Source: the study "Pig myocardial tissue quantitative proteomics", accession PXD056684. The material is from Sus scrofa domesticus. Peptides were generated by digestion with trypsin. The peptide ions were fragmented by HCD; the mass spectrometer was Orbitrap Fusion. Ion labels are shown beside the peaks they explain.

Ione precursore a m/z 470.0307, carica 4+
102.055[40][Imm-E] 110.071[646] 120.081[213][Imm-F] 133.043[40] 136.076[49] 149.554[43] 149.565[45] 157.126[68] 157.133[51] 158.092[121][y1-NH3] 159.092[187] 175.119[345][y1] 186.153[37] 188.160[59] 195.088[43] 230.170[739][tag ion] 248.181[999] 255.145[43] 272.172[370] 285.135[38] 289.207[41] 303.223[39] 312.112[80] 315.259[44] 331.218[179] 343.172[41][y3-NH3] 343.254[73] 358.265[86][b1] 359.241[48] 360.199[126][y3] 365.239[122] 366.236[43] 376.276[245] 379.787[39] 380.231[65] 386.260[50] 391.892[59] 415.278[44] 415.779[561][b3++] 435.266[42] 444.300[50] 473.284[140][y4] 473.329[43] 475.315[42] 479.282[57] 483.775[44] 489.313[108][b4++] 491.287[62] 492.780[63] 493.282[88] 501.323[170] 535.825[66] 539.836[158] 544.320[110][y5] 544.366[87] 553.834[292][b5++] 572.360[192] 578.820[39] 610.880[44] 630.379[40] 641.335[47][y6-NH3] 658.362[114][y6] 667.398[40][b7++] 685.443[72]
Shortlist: {"[+229.1629]-KK[+229.1629]DFELNALNAR": "85%", "K[+229.1629]K[+229.1629]DFELNALNAR": "15%"}
Elemental formula: C78[13C]8H143N21[15N]2O23 | Intensity explained: 37% | Cleavages seen: 9 of 11 | Observed mass: 1876.094 Da